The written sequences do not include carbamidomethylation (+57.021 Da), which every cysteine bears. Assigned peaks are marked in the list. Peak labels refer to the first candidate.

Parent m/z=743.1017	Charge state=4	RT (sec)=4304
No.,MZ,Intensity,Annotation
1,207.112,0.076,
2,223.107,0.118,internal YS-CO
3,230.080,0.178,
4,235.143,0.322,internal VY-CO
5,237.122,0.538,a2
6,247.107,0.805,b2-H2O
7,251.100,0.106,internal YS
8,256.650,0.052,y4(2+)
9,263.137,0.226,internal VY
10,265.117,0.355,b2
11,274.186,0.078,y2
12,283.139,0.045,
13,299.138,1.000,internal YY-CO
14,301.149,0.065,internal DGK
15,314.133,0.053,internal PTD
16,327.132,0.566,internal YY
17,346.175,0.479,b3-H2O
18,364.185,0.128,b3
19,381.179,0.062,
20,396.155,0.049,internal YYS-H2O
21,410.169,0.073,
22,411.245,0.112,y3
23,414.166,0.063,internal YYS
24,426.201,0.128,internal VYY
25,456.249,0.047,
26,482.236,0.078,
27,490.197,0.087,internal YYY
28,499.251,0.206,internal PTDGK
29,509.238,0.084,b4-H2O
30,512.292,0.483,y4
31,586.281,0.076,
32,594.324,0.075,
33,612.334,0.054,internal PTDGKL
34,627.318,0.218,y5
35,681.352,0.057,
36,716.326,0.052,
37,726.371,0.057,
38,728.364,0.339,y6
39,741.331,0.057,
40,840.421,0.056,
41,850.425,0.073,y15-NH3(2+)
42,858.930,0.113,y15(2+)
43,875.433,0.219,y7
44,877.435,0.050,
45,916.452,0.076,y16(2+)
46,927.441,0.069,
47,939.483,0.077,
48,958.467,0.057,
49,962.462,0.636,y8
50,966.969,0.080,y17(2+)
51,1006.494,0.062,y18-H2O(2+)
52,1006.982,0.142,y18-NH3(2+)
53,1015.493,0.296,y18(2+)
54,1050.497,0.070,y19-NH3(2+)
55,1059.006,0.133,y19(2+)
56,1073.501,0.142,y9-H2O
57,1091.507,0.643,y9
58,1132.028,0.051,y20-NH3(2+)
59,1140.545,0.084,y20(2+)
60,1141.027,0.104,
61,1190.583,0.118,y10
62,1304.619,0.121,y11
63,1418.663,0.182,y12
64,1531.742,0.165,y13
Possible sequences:
1) YTVYYYSPTDGKLNNVESFTDTHVR, 99%
Mods: none
Molecular formula: C134H193N33O44
Matched intensity: 88%
Backbone bonds with an ion: 20 of 24
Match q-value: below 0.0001
From protein: DUF3386 family protein (NITMOv2_2388, A0A0K2GCX5)
Position in protein: 167-191
Protein's organism: Nitrospira moscoviensis
Neutral mass: 2968.378 Da
Residues whose order the peaks leave open: Y1-T2, G11-K12, V24-R25

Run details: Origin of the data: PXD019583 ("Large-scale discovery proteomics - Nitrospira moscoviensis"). Sample origin: Nitrospira moscoviensis. Recorded for this sample: run type: fraction series; strain: M-1; genome: NZ_CP011801.1; material: cells; medium: NOB mineral salts medium with nitrite; setting: membrane bioreactor, steady state; extract: soluble protein fraction, high pH reversed-phase fractionated; fraction: high pH fraction 8. The digesting enzyme was trypsin. The spectra were recorded on Q Exactive.